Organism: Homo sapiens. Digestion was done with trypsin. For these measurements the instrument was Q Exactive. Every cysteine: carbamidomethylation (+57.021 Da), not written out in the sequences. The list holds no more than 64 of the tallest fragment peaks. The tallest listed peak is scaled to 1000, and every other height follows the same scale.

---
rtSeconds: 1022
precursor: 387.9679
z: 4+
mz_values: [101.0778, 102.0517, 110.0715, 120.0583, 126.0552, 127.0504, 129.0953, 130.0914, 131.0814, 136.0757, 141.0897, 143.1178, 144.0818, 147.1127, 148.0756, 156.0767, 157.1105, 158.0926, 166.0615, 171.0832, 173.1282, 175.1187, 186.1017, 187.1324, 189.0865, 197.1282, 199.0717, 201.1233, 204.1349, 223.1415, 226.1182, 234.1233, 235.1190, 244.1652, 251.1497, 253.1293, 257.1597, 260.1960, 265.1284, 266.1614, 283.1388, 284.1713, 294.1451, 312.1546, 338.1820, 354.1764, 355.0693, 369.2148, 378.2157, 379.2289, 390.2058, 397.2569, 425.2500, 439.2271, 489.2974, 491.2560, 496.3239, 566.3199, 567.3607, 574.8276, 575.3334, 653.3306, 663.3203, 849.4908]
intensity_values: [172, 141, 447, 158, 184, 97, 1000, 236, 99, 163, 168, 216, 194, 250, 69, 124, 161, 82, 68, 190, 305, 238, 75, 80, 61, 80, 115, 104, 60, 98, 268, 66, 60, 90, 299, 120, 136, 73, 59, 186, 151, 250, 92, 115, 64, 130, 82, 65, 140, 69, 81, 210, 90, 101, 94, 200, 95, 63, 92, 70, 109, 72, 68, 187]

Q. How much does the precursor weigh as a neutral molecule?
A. Subtract 1.00728 from the m/z and multiply the result by 4: 1547.842 Da.

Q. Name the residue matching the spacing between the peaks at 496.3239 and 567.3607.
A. For a gap of 71.0368, the match is alanine (A), with residue mass 71.0371.

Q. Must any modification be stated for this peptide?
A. No, none to report.

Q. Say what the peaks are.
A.
y1	147.11
y2	284.17
y3	397.26
y4	496.32
y5	567.36
y8	849.49
y8++	425.25
y9++	489.30
y11++	574.83
y2-H2O	266.16
y11-NH3++	566.32
b2-H2O	199.07
b3-H2O	312.15
b8-H2O++	390.21
a2	189.09
int. PAN	283.14
int. PANA	354.18
immonium H	110.07

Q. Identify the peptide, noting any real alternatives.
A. ESLAGNKPANAVLHK (99%)

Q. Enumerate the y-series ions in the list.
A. y1, y2, y3, y4, y5, y8, y9 and y11.